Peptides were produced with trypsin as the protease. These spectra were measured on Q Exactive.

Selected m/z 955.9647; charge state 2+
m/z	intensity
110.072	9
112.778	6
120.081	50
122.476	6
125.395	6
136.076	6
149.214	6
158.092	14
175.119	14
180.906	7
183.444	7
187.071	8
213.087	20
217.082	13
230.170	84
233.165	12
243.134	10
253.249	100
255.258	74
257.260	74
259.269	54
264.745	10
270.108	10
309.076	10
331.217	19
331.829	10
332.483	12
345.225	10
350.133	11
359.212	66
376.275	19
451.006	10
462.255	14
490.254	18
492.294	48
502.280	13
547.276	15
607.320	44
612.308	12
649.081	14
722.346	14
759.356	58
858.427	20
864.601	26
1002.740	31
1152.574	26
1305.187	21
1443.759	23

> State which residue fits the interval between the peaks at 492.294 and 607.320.
The spacing of 115.026 matches aspartate (D), whose residue mass is 115.027.

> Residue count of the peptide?
Residues: 15.

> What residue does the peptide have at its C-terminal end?
Arginine, i.e. R.

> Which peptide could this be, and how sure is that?
(tmt)-EMGPDVMTVDDFLGR
Conf.: very high
Other contenders: none close

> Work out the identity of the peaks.
120.081 imm F, 158.092 y1-NH3, 175.119 y1, 230.170 tag ion, 270.108 internal GPD, 331.217 a1, 345.225 y3, 359.212 b1, 462.255 a2, 490.254 b2, 492.294 y4, 547.276 b3, 607.320 y5, 722.346 y6, 759.356 b5, 858.427 b6, 1152.574 y10